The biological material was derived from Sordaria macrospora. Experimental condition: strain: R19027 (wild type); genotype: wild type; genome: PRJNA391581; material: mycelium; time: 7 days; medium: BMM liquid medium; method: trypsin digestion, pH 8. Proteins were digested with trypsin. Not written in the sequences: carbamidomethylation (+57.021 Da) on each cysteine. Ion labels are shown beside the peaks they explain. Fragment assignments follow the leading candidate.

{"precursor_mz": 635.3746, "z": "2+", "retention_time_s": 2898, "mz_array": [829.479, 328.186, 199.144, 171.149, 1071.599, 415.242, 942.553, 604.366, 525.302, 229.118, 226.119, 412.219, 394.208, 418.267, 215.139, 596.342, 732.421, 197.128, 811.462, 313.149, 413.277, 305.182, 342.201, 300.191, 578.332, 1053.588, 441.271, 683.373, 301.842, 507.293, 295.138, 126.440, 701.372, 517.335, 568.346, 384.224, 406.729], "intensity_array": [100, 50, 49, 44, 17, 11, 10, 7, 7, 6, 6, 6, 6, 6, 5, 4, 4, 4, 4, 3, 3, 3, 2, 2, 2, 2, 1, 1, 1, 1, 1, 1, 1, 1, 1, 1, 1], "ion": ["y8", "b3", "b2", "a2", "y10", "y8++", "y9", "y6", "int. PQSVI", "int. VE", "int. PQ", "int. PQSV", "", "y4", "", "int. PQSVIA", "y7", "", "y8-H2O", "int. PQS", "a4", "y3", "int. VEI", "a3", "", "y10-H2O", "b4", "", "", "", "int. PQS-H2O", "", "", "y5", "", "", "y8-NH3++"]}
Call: VVEIPQSVIASK
ID confidence: near certain
Mods: none
Monoisotopic mass: 1268.7340 Da
Source protein: HECT-type E3 ubiquitin transferase (SMACR_06263, A0A8S8ZDN5)
Location: 361-372
Precursor neutral mass: 1268.735 Da